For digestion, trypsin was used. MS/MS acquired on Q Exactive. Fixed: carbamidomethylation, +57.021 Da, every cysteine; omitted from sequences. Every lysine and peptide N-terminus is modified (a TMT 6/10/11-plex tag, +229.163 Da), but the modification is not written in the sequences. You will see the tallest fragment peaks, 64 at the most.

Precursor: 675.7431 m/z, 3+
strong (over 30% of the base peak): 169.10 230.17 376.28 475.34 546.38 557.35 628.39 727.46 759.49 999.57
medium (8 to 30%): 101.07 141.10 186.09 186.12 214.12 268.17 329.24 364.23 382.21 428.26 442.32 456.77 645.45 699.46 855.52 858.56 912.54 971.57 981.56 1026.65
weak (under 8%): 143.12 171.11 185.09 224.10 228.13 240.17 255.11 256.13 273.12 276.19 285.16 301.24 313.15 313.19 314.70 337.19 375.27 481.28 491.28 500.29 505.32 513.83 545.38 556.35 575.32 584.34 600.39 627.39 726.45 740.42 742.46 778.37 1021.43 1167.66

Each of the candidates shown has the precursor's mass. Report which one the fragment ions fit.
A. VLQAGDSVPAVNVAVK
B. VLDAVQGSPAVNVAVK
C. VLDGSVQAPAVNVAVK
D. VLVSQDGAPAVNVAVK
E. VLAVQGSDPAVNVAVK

Answer: B
The counts of b and y ions that match are 12 for A, 17 for B, 13 for C, 12 for D and 12 for E.

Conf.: 99%
Ions assigned:
376.28  y1
475.34  y2
546.38  y3
645.45  y4
759.49  y5
858.56  y6
1026.65  y8
513.83  y8++
329.24  b1
442.32  b2
557.35  b3
628.39  b4
727.46  b5
855.52  b6
912.54  b7
999.57  b8
1167.66  b10
742.46  y5-NH3
505.32  y8-NH3++
981.56  b8-H2O
301.24  a1
600.39  a4
699.46  a5
971.57  a8
143.12  internal AV-CO
169.10  internal PA
171.11  internal AV
185.09  internal SP
186.09  internal QG
186.12  internal VN-CO
214.12  internal VN
228.13  internal VQ
255.11  internal QGS-H2O
256.13  internal SPA
268.17  internal PAV
273.12  internal QGS
285.16  internal VQG
313.15  internal GSPA
313.19  internal VNV
382.21  internal PAVN
481.28  internal PAVNV
101.07  imm(Q)
230.17  intact tag